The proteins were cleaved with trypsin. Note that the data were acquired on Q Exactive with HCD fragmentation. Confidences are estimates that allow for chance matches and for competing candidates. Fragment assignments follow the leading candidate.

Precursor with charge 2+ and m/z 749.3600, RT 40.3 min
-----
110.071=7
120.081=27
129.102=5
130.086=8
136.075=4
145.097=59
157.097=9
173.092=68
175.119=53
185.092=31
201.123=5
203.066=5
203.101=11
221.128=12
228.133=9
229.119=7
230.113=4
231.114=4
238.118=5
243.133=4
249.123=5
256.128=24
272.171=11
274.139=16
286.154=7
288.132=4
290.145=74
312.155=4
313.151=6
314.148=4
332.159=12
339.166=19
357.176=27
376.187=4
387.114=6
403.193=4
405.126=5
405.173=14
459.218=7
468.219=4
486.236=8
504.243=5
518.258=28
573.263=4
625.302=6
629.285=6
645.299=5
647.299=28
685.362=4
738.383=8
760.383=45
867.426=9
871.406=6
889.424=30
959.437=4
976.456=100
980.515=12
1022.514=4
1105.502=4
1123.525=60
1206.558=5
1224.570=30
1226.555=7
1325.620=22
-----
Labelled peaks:
- 175.119: y1
- 290.145: y2
- 405.173: y3
- 518.258: y4
- 647.299: y5
- 760.383: y6
- 889.424: y7
- 976.456: y8
- 1123.525: y9
- 1224.570: y10
- 1325.620: y11
- 173.092: b2
- 274.139: b3
- 629.285: y5-18
- 871.406: y7-18
- 959.437: y8-17
- 1206.558: y10-18
- 256.128: b3-18
- 357.176: b4-18
- 504.243: b5-18
- 145.097: a2
- 185.092: int. TT-18
- 201.123: int. LD-28
- 203.101: int. TT
- 221.128: int. TF-28
- 229.119: int. LD
- 231.114: int. TF-18
- 243.133: int. EL
- 249.123: int. TF
- 120.081: Imm-F
Candidate sequences:
1) TATTFSELELDDR | 99%
Mods: none
Elemental formula: C63H100N16O26
Monoisotopic mass: 1496.6995 Da
Precursor mass error: +4.0 ppm
Intensity explained: 78%
Cleavages seen: 11 of 12
Residues whose order the peaks leave open: T1-A2